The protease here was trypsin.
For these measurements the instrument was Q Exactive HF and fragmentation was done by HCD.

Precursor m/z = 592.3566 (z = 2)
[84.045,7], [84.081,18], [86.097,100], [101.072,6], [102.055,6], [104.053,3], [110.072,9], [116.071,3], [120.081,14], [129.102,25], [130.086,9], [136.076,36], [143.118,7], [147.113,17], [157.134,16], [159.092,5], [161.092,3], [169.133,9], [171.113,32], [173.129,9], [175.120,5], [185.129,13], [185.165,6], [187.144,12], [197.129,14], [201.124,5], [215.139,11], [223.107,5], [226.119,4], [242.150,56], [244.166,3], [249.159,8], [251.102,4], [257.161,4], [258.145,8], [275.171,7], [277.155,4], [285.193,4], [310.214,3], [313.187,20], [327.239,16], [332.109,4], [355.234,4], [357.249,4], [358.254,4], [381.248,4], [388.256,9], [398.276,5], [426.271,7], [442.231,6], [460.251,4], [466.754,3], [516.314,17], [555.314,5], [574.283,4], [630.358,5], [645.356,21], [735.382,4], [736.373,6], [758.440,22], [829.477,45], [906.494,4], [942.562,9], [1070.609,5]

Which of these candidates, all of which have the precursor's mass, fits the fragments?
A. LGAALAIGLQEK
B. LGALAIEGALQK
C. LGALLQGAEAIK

The answer is LGALAIEGALQK, option B.

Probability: 0.99
Peaks accounted for: imm E-18 at 84.05, imm K-17 at 84.08, imm L/I at 86.10, imm Q at 101.07, imm E at 102.06, y1-18 at 129.10, y1-17 at 130.09, a2 at 143.12, y1 at 147.11, int AL-28 at 157.13, b2 at 171.11, int AL at 185.13, b3 at 242.15, y2-18 at 257.16, y2-17 at 258.15, y2 at 275.17, int ALQ at 313.19, a4 at 327.24, b4 at 355.23, y3 at 388.26, a5 at 398.28, b5 at 426.27, y5 at 516.31, y6 at 645.36, y7 at 758.44, y8 at 829.48, y9 at 942.56